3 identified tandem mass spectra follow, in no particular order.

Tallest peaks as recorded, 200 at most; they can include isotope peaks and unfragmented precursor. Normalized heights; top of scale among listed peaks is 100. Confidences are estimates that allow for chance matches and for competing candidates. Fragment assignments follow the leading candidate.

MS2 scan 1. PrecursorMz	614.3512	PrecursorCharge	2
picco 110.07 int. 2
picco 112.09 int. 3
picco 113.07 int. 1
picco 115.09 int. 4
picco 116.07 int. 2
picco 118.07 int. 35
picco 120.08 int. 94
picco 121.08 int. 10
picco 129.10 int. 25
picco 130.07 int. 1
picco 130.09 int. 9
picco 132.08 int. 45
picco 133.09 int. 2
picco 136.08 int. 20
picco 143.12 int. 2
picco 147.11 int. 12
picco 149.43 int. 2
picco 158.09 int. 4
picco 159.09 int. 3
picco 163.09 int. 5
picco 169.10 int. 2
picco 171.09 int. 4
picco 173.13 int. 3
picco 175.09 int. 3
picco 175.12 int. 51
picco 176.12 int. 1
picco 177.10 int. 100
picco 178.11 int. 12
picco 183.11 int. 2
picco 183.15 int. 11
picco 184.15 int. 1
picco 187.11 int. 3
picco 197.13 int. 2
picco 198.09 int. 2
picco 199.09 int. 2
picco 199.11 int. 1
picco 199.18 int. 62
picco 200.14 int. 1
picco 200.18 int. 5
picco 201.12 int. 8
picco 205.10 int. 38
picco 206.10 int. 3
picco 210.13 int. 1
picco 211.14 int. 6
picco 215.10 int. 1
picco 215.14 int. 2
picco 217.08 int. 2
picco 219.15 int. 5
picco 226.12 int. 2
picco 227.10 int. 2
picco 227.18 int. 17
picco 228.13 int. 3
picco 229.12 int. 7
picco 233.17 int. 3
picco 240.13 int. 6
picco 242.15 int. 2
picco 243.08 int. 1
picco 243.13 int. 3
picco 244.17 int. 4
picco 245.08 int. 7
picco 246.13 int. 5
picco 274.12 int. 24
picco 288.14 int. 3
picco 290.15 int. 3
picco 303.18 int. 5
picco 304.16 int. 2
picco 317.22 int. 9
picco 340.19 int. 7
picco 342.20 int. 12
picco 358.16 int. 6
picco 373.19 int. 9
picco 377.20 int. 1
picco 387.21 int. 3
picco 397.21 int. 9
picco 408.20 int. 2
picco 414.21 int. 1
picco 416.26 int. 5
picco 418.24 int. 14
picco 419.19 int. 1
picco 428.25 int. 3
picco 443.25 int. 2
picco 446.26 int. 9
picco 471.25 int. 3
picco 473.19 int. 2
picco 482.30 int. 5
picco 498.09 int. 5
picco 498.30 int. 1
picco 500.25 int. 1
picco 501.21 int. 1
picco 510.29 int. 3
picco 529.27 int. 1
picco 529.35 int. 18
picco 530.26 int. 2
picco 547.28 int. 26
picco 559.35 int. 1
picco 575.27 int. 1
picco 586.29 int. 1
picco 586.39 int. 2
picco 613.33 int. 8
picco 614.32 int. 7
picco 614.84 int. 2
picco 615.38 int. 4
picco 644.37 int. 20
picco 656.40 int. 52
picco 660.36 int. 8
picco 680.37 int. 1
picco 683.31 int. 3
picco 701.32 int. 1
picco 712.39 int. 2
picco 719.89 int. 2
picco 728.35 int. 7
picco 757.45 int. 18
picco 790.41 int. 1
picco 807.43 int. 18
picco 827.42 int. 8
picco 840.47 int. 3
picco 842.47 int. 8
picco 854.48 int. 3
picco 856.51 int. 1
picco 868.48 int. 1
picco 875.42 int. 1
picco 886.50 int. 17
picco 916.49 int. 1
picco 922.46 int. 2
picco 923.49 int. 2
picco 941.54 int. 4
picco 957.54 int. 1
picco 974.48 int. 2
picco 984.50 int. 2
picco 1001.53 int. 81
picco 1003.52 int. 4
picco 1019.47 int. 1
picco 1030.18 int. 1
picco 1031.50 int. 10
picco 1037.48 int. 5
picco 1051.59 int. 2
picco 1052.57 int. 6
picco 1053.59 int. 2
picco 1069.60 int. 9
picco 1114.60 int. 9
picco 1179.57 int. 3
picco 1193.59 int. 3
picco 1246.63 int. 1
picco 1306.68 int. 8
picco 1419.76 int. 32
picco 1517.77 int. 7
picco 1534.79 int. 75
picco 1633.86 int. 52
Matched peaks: y_1 at 175.12, y_2 at 303.18, y_3 at 416.26, y_4 at 529.35, y_5 at 644.37, y_6 at 757.45, y_7 at 886.50, y_8 at 1001.53, y_9 at 1114.60, b_2 at 227.18, b_3 at 342.20, b_4 at 471.25, y_1-NH3 at 158.09, y_7-H2O at 868.48, y_8-NH3 at 984.50, a_2 at 199.18, a_4 at 443.25, internal LDE at 358.16, internal DELD at 473.19, immonium R-NH3 at 112.09, y_1 isotope at 176.12, a_2 isotope at 200.18
Proposed sequence: LLDELDLLQR
Estimated confidence: very strong
Formula: C54H94N14O18

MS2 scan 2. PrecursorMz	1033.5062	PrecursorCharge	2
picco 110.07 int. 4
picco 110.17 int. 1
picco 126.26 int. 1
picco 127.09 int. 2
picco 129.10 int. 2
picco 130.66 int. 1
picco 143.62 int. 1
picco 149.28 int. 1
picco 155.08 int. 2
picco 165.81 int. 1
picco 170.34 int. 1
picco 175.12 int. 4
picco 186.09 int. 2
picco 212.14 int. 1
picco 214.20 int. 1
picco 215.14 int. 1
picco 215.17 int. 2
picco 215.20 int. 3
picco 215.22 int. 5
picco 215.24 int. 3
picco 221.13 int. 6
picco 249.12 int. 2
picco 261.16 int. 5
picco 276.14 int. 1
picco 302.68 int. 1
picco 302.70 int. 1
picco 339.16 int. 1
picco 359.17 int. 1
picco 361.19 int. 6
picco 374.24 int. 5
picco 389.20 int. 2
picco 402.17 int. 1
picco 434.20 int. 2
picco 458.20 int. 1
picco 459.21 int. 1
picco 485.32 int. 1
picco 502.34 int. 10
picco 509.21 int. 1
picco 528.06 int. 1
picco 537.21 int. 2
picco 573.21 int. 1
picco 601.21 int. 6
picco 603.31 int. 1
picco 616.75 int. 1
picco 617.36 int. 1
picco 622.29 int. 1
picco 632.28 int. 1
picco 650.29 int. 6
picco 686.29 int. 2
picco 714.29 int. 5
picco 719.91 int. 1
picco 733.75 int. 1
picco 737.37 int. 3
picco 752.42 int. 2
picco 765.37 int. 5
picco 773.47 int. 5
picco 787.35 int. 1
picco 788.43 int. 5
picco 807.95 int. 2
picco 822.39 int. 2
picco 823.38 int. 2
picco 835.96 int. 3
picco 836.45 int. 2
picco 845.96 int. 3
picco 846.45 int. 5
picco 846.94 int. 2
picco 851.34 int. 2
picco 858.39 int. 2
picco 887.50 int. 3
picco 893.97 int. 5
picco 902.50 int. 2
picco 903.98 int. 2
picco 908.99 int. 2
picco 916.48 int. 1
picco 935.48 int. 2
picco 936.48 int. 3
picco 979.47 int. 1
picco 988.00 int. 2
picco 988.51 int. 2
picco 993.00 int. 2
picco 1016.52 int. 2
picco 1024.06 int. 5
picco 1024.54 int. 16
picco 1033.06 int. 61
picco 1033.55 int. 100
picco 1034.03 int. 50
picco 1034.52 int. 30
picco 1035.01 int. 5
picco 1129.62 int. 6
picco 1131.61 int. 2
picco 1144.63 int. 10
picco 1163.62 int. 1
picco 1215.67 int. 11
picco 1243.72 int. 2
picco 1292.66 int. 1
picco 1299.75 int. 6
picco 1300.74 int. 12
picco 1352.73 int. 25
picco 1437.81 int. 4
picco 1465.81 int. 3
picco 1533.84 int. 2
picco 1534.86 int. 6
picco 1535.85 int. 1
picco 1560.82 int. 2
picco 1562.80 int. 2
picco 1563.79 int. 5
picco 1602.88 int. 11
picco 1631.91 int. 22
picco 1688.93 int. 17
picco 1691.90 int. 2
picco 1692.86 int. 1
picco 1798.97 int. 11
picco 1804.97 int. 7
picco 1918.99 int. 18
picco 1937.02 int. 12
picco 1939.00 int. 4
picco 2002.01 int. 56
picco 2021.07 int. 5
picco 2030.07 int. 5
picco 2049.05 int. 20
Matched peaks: y_1 at 175.12, y_3 at 361.19, y_5 at 603.31, y_7 at 788.43, y_8 at 887.50, y_11 at 1144.63, y_12 at 1215.67, y_13 at 1352.73, y_14 at 1465.81, y_15 at 1602.88, y_18²⁺ at 916.48, y_19 at 1918.99, b_6 at 601.21, b_7 at 714.29, b_8 at 851.34, b_6-CH4SO at 537.21, b_7-CH4SO at 650.29, b_8-CH4SO at 787.35, b_9-CH4SO at 858.39, a_6 at 573.21, a_7 at 686.29, immonium H at 110.07
Proposed sequence: M(+15.99)SGGDHIHAGTVVGKLEGER
Estimated confidence: very strong
Formula: C85H140N28O30S

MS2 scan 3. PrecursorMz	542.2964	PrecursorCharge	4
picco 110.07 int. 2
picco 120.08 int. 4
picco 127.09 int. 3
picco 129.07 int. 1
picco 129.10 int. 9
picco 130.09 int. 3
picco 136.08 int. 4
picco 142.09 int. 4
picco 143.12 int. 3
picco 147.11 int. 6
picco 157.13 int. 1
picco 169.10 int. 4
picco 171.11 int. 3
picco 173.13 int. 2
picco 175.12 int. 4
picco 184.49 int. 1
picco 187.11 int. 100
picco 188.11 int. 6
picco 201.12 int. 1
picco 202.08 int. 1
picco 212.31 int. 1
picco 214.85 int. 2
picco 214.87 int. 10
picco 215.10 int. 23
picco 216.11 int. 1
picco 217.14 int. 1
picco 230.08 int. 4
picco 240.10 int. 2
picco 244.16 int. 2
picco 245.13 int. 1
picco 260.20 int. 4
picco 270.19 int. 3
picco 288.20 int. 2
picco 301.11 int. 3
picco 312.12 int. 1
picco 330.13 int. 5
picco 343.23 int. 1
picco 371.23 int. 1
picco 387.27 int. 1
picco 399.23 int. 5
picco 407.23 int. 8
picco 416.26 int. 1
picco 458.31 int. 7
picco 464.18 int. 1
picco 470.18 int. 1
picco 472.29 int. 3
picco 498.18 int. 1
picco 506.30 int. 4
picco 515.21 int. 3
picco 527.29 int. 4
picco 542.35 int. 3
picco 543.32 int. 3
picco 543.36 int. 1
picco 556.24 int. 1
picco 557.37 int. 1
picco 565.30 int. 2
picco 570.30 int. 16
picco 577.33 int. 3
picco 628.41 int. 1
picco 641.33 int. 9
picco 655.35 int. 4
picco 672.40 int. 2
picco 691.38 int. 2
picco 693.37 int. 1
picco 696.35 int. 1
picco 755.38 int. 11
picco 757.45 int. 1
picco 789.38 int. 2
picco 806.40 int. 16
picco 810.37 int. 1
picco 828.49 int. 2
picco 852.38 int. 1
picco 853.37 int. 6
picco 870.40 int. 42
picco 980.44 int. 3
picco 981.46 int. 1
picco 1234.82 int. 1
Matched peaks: y_1 at 175.12, y_2 at 288.20, y_3 at 387.27, y_4 at 458.31, y_5 at 557.37, y_6 at 628.41, y_7 at 757.45, y_8 at 828.49, b_2 at 270.19, b_3 at 399.23, b_4 at 527.29, b_5 at 655.35, b_8 at 981.46, b_15³⁺ at 570.30, b_2-NH3²⁺ at 127.09, b_12-H2O²⁺ at 696.35
Proposed sequence: RIEQQPDNQTKAEAVAVLR
Estimated confidence: strong
Formula: C91H156N30O31

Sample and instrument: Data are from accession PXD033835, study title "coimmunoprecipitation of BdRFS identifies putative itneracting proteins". Taxon: Brachypodium distachyon. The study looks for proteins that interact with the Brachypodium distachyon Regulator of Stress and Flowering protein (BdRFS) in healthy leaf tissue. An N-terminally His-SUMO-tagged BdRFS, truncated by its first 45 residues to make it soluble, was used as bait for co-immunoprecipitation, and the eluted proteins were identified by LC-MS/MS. The sample was digested using trypsin. The measurements were made on Q Exactive HF. Charge deconvolution was applied to those fragments whose charge was readable.